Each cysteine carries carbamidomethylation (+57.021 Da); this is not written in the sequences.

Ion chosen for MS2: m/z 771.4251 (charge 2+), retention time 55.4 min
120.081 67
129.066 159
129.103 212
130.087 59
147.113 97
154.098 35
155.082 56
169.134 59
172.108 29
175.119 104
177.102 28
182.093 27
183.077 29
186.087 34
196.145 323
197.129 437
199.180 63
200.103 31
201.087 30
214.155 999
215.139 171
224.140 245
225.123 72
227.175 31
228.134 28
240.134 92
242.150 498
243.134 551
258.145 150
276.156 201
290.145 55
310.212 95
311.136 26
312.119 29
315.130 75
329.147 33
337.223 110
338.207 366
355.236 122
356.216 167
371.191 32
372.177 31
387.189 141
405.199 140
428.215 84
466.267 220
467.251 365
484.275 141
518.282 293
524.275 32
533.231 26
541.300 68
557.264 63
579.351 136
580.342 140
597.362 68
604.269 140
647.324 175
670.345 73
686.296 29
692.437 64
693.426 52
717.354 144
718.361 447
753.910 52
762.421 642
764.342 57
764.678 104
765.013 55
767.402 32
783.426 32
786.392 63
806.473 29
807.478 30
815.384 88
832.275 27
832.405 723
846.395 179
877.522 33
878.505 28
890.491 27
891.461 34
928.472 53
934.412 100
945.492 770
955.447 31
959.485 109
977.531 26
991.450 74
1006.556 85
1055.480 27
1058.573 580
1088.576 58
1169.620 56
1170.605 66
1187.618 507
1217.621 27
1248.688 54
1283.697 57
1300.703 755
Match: QILELLNAELEEK (confident)
Mods: none
Chemical formula: C68H116N16O24
Calculated mass: 1540.8348 Da
Matched intensity: 75%
Bonds covered: 11 of 12
Fragment assignments: y1-H2O at 129.103, y1-NH3 at 130.087, y1 at 147.113, int. AE-H2O at 183.077, int. NA at 186.087, int. IL-CO at 199.180, int. AE at 201.087, a2 at 214.155, int. LE-CO at 215.139, b2-H2O at 224.140, b2-NH3 at 225.123, int. IL at 227.175, int. LN at 228.134, b2 at 242.150, int. LE at 243.134, y2-H2O at 258.145, y2 at 276.156, int. NAE at 315.130, b3-H2O at 337.223, b3-NH3 at 338.207, b3 at 355.236, int. ILE at 356.216, int. ELE at 372.177, y3-H2O at 387.189, y3 at 405.199, int. LNAE at 428.215, b4-H2O at 466.267, b4-NH3 at 467.251, b4 at 484.275, y4 at 518.282, b5-H2O at 579.351, b5 at 597.362, y5 at 647.324, b6-H2O at 692.437, b6-NH3 at 693.426, y6 at 718.361, parent-H2O++ at 762.421, b7-H2O at 806.473, y7-NH3 at 815.384, y7 at 832.405, b8-H2O at 877.522, b8-NH3 at 878.505, y8-NH3 at 928.472, y8 at 945.492, b9-H2O at 1006.556, y9 at 1058.573, y10 at 1187.618, b11-H2O at 1248.688, y11 at 1300.703

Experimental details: Sampled organism(s): Homo sapiens. For these spectra the fragmentation method was HCD.